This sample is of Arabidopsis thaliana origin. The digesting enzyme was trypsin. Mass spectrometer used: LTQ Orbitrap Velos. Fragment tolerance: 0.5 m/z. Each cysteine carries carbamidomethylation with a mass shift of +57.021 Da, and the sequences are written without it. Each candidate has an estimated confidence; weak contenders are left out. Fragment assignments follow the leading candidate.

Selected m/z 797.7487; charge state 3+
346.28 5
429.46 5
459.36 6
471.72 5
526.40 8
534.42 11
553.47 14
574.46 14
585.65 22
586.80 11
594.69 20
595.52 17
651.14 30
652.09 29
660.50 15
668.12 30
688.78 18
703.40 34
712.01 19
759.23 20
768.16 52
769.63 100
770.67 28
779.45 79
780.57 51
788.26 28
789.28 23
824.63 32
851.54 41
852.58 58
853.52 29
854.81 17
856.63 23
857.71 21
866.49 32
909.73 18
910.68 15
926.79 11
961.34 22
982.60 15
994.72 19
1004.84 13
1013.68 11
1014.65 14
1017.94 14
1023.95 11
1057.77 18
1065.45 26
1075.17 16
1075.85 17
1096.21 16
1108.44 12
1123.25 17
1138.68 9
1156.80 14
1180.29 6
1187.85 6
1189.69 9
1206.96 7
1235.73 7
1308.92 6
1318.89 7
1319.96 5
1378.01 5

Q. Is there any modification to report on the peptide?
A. Yes, modified as follows: acetylation on K12.

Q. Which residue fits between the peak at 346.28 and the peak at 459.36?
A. Observed 113.08, residue mass 113.08, matched to leucine or isoleucine (L/I).

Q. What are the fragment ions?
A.
m/z 346.28: y3
m/z 459.36: y4
m/z 574.46: y5
m/z 703.40: y6
m/z 866.49: y7
m/z 994.72: y8
m/z 1065.45: y9
m/z 1235.73: y10
m/z 668.12: y11^2+
m/z 768.16: y13^2+
m/z 824.63: y14^2+
m/z 1096.21: y19^2+
m/z 1057.77: b10
m/z 1156.80: b11
m/z 909.73: b16^2+
m/z 1023.95: b18^2+
m/z 1123.25: b20^2+
m/z 526.40: b5-18
m/z 1138.68: b11-18
m/z 1308.92: b12-18
m/z 1014.65: b18-18^2+

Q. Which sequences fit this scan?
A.
- SLDLDSIIAEVK(ac)AQYEDIAQK: 90%

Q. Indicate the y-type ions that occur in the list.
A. y3, y4, y5, y6, y7, y8, y9, y10, y11, y13, y14 and y19.

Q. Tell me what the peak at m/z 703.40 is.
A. The identity of the m/z 703.40 peak is y6: the last 6 residues (EDIAQK), charge 1+.